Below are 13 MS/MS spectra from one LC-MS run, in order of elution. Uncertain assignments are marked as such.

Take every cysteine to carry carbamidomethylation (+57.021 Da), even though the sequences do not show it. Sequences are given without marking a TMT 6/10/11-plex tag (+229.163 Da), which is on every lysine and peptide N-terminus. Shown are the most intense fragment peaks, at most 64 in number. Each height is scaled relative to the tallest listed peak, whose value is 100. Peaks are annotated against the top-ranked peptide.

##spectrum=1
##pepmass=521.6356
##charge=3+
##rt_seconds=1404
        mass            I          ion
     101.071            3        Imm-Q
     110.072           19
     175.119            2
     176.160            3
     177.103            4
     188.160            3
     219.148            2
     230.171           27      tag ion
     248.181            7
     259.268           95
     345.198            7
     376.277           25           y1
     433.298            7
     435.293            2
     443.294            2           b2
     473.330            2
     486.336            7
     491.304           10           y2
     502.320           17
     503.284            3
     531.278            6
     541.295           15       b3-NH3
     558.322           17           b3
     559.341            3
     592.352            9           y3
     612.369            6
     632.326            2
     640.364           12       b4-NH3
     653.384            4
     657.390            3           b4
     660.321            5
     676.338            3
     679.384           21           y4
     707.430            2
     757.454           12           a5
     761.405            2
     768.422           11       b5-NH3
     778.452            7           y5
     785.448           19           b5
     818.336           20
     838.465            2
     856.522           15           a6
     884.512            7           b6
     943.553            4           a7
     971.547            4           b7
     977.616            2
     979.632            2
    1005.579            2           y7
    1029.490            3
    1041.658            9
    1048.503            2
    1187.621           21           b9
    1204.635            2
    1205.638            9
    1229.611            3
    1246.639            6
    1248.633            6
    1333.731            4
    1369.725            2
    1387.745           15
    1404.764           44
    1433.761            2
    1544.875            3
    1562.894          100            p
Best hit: GRDVQVSTDK, secure, 99%
Mods: only the fixed ones
Bond coverage: 8 of 9
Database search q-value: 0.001
Protein match: Sporulation cortex protein CoxA (coxA, P94446)
Protein's organism: Bacillus subtilis
Order taken from the database: G1-R2

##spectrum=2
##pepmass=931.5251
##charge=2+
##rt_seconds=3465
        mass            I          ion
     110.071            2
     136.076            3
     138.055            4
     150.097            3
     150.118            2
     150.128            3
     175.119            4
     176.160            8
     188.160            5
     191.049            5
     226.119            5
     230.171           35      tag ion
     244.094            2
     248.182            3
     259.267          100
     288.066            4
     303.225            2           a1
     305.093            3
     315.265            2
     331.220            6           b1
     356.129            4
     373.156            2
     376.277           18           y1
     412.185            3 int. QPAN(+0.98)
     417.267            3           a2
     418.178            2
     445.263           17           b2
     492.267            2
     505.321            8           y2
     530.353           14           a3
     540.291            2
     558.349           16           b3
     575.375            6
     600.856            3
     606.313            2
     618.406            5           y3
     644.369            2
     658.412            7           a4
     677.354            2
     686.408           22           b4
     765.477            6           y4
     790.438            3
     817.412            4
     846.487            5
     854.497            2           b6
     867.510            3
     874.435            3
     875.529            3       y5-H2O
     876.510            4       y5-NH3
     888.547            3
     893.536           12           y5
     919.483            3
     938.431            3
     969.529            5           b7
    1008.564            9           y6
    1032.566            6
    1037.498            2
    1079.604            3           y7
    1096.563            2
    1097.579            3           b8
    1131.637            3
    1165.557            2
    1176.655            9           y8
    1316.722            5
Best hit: TNLQPAN(+0.98)QFIEK, secure, 99%
Mods: deamidation on N7
Bond coverage: 11 of 11
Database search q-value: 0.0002
Protein match: Putative sporulation hydrolase CotR (cotR, O06996)
Protein's organism: Bacillus subtilis
Order taken from the database: none

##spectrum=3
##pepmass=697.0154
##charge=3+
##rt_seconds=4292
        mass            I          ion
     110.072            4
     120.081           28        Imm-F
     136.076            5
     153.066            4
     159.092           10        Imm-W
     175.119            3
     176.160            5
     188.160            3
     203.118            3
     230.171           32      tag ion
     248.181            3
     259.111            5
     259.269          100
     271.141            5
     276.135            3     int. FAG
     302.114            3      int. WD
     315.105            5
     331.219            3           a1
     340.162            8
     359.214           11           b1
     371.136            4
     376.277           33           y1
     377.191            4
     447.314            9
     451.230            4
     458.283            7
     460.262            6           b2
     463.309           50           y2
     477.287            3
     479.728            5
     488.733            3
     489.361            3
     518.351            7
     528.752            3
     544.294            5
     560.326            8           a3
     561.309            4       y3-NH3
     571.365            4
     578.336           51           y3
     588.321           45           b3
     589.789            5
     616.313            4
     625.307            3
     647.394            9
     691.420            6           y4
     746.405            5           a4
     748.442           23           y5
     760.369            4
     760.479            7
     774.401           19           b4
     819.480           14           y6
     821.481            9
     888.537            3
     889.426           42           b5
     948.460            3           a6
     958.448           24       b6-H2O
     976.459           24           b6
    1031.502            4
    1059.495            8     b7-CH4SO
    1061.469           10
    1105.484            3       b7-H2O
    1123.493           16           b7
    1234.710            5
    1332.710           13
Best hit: ETQWDSM(+15.99)FAGLN(+0.98)SK, secure, 99%
Mods: oxidation on M7 and deamidation on N12
Bond coverage: 13 of 13
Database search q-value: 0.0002
Protein match: L-cystine-binding protein TcyA (tcyA, P42199)
Protein's organism: Bacillus subtilis
Order taken from the database: none

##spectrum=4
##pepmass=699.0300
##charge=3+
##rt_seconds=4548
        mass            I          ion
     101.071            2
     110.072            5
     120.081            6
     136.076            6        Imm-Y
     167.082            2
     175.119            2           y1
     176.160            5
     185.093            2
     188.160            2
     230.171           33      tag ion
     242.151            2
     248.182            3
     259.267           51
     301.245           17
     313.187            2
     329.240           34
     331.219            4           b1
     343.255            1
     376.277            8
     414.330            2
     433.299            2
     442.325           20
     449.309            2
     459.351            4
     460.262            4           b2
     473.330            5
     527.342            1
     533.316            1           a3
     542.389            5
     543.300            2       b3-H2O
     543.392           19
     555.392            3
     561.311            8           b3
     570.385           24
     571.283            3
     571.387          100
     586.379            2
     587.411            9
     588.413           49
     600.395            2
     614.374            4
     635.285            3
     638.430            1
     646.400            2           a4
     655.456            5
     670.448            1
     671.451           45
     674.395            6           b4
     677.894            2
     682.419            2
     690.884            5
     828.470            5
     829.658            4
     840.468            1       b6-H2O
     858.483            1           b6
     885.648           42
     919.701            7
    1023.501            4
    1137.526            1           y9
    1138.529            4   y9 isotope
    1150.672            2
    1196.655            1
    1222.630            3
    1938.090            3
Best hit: TETIPSVN(+0.98)GSYLTYYR with an M+1 precursor, uncertain, 60%; or TETIPSVNGSYLTYYR with an M+2 precursor, outside chance, 10%; or other, outside chance, 30%
Either deamidation, or the instrument picked a heavier isotope.

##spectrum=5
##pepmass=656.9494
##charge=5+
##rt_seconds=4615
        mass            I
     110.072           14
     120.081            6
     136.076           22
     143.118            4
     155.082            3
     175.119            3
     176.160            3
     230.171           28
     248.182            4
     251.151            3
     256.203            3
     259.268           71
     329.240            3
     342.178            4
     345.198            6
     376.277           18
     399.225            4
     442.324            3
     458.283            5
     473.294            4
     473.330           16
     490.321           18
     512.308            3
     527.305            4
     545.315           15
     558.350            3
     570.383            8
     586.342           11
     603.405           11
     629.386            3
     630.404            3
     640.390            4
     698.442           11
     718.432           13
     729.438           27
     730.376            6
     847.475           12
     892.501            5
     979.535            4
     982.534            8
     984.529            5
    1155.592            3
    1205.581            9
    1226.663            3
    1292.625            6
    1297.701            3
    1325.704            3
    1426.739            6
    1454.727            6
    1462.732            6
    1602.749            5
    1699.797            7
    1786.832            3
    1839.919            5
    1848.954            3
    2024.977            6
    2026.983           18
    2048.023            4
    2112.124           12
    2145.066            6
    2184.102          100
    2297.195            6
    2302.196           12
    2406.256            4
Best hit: no peptide assigned

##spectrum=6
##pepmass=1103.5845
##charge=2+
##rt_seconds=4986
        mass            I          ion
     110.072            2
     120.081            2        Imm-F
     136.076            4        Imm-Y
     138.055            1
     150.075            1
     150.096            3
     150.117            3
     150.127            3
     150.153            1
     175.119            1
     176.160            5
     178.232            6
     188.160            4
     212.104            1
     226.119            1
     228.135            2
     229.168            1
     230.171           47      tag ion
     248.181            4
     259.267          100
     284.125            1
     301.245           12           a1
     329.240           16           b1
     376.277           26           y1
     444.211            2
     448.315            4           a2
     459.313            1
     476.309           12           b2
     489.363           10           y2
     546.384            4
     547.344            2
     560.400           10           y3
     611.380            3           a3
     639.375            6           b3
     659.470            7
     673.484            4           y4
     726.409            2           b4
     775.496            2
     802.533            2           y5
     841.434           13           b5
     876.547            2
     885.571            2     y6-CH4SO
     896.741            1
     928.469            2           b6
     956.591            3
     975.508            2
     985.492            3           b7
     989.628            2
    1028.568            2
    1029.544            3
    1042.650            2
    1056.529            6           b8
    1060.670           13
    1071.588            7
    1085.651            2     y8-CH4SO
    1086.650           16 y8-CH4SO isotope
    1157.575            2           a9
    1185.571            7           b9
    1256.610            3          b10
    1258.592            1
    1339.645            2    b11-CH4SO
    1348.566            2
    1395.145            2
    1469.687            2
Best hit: VFYSDSGAEAM(+15.99)EIALK with an M+1 precursor, secure, 99%
Mods: oxidation on M11
Bond coverage: 15 of 15
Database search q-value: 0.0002
Protein match: L-Lysine--8-amino-7-oxononanoate transaminase (bioK, P53555)
Protein's organism: Bacillus subtilis
Order taken from the database: none

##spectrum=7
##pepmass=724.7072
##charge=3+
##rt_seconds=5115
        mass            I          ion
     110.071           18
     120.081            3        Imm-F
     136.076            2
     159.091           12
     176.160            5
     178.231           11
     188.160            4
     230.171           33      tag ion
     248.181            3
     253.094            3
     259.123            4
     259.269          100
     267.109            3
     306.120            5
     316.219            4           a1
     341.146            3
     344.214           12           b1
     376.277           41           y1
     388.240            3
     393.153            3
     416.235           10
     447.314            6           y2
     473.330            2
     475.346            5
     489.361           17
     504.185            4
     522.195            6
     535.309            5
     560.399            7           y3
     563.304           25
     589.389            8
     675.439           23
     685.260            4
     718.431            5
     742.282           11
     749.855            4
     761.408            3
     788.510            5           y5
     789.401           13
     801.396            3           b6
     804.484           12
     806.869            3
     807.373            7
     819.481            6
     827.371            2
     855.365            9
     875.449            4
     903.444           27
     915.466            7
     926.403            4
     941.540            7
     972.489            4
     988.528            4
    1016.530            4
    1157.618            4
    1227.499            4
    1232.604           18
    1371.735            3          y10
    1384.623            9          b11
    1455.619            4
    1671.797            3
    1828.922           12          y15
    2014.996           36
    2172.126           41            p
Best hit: NPSSGEIEGFDIDIAK and a sodium ion in place of a proton (+21.982 Da), position not fixed by the fragments, uncertain, 40%; or other, uncertain, 60%

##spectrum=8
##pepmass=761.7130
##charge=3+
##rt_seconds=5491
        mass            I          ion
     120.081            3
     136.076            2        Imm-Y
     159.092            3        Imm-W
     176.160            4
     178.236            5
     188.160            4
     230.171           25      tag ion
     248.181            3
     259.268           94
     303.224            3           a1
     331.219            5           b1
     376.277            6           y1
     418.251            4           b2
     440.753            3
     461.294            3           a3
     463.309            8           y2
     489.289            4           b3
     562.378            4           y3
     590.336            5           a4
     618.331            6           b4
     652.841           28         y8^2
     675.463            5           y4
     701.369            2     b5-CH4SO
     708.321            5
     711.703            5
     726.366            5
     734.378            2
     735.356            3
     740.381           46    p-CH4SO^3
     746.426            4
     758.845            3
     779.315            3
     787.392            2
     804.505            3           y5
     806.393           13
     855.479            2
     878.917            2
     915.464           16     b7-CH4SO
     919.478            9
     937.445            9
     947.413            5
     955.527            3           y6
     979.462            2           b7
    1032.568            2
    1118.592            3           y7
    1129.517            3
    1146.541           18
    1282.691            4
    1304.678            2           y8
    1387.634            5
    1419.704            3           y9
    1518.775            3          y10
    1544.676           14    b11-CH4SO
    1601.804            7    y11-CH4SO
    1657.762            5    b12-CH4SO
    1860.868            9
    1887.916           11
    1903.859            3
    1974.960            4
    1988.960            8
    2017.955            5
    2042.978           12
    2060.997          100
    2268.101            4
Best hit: TSAEM(+15.99)VDWYEELVSK, carrying a sodium ion in place of a proton (+21.982 Da) at an undetermined site, probable, 90%
Protein match: Enolase (eno, P37869)
Protein's organism: Bacillus subtilis

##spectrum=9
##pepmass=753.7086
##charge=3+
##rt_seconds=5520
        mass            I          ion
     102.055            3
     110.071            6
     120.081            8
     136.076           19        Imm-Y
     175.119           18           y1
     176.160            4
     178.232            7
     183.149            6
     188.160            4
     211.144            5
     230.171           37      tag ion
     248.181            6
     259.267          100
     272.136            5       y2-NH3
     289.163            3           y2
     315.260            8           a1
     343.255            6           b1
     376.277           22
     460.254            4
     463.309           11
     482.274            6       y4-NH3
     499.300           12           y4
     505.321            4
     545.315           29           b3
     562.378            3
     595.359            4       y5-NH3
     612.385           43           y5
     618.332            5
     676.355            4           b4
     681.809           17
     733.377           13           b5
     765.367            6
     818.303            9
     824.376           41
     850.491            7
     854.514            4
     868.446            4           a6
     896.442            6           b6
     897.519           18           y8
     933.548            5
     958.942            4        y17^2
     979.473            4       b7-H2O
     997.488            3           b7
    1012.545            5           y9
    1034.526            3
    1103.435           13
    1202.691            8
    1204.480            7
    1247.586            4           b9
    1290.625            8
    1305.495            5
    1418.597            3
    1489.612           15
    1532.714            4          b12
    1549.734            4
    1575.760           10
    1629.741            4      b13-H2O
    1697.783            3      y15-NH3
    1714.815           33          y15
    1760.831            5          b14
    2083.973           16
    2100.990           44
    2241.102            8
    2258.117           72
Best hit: LSDMGYTVEDLGDIPINR with a sodium ion in place of a proton (+21.982 Da); the site is not settled, probable, 90%
Protein match: Arginase (rocF, P39138)
Protein's organism: Bacillus subtilis

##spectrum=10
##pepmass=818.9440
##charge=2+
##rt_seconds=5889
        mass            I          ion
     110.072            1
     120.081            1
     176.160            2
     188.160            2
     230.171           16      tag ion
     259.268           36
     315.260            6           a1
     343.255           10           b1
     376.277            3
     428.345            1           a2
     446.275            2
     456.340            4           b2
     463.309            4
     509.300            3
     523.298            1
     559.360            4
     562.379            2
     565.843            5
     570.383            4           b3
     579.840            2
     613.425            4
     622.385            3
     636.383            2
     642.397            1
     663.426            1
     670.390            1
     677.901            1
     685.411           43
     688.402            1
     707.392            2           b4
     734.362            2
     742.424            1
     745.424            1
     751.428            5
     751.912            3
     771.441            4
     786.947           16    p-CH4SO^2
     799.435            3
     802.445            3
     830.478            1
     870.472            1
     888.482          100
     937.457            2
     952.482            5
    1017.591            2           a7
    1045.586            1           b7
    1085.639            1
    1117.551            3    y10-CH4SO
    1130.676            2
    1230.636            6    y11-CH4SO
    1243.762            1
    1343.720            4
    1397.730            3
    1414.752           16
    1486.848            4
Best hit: LLNDPQLILM(+15.99)EA and a sodium ion in place of a proton (+21.982 Da), position not fixed by the fragments, uncertain, 40%; or other, uncertain, 60%

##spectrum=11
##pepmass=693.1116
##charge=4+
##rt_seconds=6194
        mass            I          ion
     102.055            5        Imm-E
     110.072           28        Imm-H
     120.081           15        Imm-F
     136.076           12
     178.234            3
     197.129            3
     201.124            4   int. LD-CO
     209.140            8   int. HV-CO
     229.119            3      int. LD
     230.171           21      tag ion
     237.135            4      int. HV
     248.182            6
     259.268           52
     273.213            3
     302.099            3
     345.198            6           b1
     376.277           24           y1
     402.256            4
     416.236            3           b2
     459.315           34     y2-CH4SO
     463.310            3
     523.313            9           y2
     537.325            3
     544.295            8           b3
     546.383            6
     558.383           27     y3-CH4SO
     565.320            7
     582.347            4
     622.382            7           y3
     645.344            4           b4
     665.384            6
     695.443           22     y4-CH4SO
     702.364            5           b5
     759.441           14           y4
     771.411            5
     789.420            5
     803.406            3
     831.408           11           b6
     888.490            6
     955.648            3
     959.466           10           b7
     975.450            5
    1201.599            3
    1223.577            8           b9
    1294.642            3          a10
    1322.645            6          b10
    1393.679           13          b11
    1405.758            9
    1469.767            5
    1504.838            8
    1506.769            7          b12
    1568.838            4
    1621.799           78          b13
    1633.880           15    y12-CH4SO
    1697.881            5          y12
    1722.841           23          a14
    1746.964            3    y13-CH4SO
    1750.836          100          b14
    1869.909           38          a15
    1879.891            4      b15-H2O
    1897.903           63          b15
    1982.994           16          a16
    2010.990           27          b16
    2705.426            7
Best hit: DAQTGEQIEVALDEFIHVM(+15.99)K with a sodium ion in place of a proton (+21.982 Da); the site is not settled, probable, 90%
Protein match: Histidine--tRNA ligase (hisS, O32039)
Protein's organism: Bacillus subtilis

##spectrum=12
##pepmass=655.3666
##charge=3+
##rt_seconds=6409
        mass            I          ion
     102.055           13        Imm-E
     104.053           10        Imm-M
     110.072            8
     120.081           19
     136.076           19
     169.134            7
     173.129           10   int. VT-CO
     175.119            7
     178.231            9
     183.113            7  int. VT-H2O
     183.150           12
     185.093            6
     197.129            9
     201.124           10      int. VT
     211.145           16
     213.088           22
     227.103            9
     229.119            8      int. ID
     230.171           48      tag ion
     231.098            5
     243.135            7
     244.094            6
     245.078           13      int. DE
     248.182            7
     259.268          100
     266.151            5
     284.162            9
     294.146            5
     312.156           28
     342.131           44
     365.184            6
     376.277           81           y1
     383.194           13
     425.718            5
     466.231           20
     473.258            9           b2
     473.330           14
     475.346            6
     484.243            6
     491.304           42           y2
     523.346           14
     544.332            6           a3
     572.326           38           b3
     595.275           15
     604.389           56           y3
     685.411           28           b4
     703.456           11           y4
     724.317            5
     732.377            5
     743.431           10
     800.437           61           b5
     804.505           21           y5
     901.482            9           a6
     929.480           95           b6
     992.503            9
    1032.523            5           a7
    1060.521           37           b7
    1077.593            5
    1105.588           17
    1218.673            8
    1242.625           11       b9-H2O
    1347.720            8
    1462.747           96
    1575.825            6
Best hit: ENVIDEMVTVLDK with an M+1 precursor, secure, 99%
Mods: only the fixed ones
Bond coverage: 11 of 12
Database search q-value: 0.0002
Protein match: PTS system fructose-specific EIIABC component (fruA, P71012)
Protein's organism: Bacillus subtilis
Order taken from the database: E1-N2

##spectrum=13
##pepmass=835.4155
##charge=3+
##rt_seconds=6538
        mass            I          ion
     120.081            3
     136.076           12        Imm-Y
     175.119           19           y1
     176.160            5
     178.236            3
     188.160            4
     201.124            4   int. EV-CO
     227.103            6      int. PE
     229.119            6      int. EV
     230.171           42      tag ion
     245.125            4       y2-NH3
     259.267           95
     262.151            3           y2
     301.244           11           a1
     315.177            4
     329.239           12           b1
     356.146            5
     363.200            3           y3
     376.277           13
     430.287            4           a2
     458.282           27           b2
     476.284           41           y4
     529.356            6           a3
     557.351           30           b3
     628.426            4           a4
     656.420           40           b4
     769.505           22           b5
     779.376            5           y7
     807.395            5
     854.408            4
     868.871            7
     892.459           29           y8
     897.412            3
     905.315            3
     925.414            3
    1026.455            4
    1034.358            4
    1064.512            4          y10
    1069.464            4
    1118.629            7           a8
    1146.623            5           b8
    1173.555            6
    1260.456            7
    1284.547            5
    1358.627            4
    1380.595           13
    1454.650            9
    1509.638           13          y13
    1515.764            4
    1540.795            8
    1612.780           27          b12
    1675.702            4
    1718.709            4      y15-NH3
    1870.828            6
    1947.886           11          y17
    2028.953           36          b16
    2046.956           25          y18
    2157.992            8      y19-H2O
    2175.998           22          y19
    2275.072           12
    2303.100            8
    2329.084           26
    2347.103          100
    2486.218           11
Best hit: VEVVIPEEYMGDIMGDITSR + a sodium ion in place of a proton (+21.982 Da) (site open), probable, 90%
Protein match: Elongation factor G (fusA, P80868)
Protein's organism: Bacillus subtilis

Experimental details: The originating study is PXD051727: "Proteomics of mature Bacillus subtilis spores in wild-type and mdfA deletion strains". Sample origin: Bacillus subtilis PY79. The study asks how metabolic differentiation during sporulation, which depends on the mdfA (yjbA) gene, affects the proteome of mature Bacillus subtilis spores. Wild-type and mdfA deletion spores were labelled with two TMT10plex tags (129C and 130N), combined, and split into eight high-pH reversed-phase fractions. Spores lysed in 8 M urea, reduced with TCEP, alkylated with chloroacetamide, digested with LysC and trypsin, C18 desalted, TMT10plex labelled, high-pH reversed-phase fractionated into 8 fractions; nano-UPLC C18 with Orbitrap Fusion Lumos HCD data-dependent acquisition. Sample details: strain: PY79; material: mature spores; extract: high pH reversed-phase peptide fraction; fraction: 3. For digestion, trypsin was used.